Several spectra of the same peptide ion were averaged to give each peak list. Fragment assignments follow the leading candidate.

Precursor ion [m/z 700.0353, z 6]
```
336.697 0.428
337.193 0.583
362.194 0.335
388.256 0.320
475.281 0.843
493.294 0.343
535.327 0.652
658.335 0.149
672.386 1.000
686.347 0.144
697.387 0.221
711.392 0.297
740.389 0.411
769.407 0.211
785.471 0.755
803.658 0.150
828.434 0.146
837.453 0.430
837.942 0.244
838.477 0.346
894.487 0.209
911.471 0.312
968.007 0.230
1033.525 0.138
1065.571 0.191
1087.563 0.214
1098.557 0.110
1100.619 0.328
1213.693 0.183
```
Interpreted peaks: 388.26 [y4]; 535.33 [y5]; 672.39 [y6]; 336.70 [y6^2]; 785.47 [y7]; 1100.62 [y10]; 1213.69 [y11]; 711.39 [y13^2]; 837.45 [y15^2]; 1065.57 [y19^2]; 493.29 [b5]; 838.48 [b8]; 911.47 [b17^2]; 968.01 [b18^2]; 1033.53 [b19^2]; 828.43 [y15-H2O^2]; 475.28 [b5-H2O]; 337.19 [b7-H2O^2]; 837.94 [y15^2+i]
Match: LGGKHPTFVEGDIRNEALMTEILHDHAIDTVIHFAGLK
Confidence: 90%
Elemental formula: C188H296N52O55S; Calculated mass: 4194.1684 Da; Matched intensity: 78%; Species: Escherichia coli; Residues whose order the peaks leave open: L1-H5, P6-F8, V9-A17, T20-L23, H24-D25, H26-A27, D29-V31, A35-K38

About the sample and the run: Origin (species): Escherichia coli. Fragmentation technique: HCD.